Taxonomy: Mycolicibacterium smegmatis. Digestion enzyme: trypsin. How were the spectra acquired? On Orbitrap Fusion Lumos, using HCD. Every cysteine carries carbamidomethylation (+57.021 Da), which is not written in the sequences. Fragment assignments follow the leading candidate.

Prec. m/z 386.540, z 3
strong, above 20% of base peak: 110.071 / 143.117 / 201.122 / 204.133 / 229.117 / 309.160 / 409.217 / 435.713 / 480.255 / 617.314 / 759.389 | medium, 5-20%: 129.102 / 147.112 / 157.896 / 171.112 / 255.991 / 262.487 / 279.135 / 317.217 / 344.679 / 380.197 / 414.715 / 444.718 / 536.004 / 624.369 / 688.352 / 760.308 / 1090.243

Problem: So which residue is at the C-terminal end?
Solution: R = arginine.

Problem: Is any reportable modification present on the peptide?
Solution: Negative.

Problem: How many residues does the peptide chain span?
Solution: 11 residues long.

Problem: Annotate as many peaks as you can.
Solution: 409.217 y3, 480.255 y4, 617.314 y5, 309.160 y5^2+, 688.352 y6, 344.679 y6^2+, 759.389 y7, 380.197 y7^2+, 444.718 y8^2+, 171.112 b2, 435.713 y8-18^2+, 143.117 a2, 201.122 int VE-28, 229.117 int VE, 110.071 H immonium

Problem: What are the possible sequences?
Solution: AVVEAAHAFSR
Confidence: 0.99

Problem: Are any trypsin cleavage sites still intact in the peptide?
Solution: It has none.

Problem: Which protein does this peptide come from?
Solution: NAD(P) transhydrogenase subunit alpha (MSMEI_0106, I7FCH0), residues 141 to 151.

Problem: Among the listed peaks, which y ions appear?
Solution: y3, y4, y5, y6, y7 and y8.

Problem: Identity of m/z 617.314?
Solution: m/z 617.314 corresponds to y5, i.e. the last 5 residues (HAFSR), charge 1+.